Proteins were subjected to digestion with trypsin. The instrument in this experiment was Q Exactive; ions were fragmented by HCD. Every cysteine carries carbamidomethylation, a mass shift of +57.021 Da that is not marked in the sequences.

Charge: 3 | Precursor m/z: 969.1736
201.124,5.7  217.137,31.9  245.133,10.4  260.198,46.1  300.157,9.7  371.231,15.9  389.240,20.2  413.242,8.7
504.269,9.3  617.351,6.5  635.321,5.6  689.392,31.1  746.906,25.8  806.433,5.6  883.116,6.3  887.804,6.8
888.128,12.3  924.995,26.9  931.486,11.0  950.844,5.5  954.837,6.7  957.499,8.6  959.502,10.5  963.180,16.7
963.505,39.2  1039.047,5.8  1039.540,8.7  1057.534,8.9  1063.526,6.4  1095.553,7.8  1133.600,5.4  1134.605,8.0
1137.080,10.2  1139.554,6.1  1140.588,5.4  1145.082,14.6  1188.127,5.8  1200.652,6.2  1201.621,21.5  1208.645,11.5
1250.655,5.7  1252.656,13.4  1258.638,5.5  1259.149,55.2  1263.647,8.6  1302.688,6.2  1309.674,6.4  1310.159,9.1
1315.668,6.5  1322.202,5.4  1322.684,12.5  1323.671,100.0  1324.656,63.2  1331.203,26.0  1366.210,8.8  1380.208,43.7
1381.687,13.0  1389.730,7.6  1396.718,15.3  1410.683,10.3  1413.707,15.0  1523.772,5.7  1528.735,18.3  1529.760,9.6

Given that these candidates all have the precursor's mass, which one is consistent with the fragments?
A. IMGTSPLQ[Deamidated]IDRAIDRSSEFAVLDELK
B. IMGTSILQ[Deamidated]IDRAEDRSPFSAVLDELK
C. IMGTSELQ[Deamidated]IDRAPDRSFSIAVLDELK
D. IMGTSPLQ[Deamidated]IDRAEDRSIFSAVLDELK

(D)
Matched fragment ions of the b and y series: 18 for A, 15 for B, 19 for C and 22 for D.

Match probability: 90%
Fragment ions: 201.12 -> int SI | 217.14 -> a2 | 245.13 -> b2 | 260.20 -> y2 | 371.23 -> y3-H2O | 389.24 -> y3 | 504.27 -> y4 | 617.35 -> y5 | 689.39 -> y12²⁺ | 746.91 -> y13²⁺ | 887.80 -> y24³⁺ | 925.00 -> y16²⁺ | 963.18 -> prec-H2O³⁺ | 963.51 -> prec-NH3³⁺ | 1039.05 -> y18²⁺ | 1039.54 -> y18²⁺ isotope | 1057.53 -> b10 | 1095.55 -> b20²⁺ | 1145.08 -> b21²⁺ | 1201.62 -> b22²⁺ | 1208.65 -> y21²⁺ | 1259.15 -> b23²⁺ | 1302.69 -> y23²⁺ | 1322.20 -> y24-H2O²⁺ | 1322.68 -> y24-NH3²⁺ | 1323.67 -> b24²⁺ | 1331.20 -> y24²⁺ | 1380.21 -> b25²⁺ | 1396.72 -> y25²⁺ | 1413.71 -> b13 | 1528.74 -> b14